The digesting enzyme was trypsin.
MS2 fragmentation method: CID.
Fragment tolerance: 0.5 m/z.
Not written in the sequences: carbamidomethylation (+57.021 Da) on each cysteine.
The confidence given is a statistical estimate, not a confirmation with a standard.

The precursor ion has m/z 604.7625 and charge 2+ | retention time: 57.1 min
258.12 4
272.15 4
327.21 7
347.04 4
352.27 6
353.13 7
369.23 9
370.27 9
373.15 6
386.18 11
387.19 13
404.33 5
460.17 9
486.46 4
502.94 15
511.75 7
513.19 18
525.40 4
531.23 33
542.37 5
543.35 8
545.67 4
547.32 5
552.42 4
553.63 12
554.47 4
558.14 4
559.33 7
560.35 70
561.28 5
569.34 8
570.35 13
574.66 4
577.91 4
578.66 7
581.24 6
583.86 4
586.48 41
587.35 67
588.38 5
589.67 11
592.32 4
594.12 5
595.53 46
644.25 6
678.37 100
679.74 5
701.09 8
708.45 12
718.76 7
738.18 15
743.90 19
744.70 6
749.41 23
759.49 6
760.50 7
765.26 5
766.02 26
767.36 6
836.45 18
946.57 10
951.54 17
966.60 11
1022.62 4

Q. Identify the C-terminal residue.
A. It is arginine (R).

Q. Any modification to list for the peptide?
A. The answer is no.

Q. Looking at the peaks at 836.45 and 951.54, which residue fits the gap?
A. The residue mass of aspartate (D) is 115.03, which matches the gap of 115.09.

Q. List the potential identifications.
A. DAADSAPSFGDR (prob. 99%)

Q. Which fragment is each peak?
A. b(3) (258.12) | y(2)-H2O (272.15) | b(4) (373.15) | b(5) (460.17) | y(10)-H2O^2 (502.94) | y(10)^2 (511.75) | b(6)-H2O (513.19) | b(6) (531.23) | y(11)^2 (547.32) | y(5) (581.24) | p-H2O^2 (595.53) | y(6) (678.37) | y(7) (749.41) | y(8) (836.45) | y(9) (951.54) | y(10) (1022.62)

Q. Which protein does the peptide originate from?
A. Delta-aminolevulinic acid dehydratase (hemB, P0C1R9), residues 206 to 217 (other genes whose proteins hold it: 4).

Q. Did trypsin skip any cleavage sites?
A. Zero.

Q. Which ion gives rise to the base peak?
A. The ion at m/z 678.37 is y(6), corresponding to the last 6 residues (PSFGDR), charge 1+.

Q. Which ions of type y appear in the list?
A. y5, y6, y7, y8, y9, y10 and y11.